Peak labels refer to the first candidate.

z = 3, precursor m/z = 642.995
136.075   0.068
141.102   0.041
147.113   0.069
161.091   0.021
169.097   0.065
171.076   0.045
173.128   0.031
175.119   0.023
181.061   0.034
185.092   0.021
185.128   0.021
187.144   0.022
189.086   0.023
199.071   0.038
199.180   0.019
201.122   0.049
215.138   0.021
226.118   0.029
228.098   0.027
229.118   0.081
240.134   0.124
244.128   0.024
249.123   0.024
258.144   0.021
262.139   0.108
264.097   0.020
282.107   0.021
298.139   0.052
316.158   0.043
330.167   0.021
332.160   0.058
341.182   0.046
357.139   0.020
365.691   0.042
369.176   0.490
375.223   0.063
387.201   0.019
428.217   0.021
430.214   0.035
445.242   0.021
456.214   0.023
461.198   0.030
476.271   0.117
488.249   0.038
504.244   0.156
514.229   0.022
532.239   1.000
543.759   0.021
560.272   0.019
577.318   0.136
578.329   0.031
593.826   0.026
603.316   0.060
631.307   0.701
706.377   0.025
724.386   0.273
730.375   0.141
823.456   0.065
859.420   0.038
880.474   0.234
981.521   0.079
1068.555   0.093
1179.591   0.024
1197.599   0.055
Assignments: 136.08 is imm Y, 147.11 is y1, 161.09 is int(ST-CO), 171.08 is int(ST-H2O), 187.14 is int(TI-CO), 189.09 is int(ST), 201.12 is int(VE-CO), 215.14 is int(TI), 226.12 is b3, 229.12 is int(VE), 240.13 is int(TGV-H2O), 244.13 is y2-H2O, 249.12 is int(FT), 258.14 is int(TGV), 262.14 is y2, 330.17 is int(TID), 375.22 is y3, 476.27 is y4, 577.32 is y5, 603.32 is a6, 631.31 is b6, 706.38 is y6-H2O, 724.39 is y6, 730.38 is b7, 823.46 is y7, 859.42 is b8, 880.47 is y8, 981.52 is y9, 1068.56 is y10, 1179.59 is y11-H2O, 1197.60 is y11
Top hit: (+26.02)-AGAEYIVESTGVFTTIDK
How sure: 85%
Modifications: an acetaldehyde adduct on the N-terminus | Calculated mass: 1925.9622 Da | Bonds covered: 13 of 17 | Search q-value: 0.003 | From protein: Glyceraldehyde-3-phosphate dehydrogenase (23687404, J9HYM2) | Location: 87-104

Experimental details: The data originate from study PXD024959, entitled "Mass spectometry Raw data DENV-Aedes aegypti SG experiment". The study covers Aedes aegypti and Dengue virus. Proteins were cut into peptides with trypsin.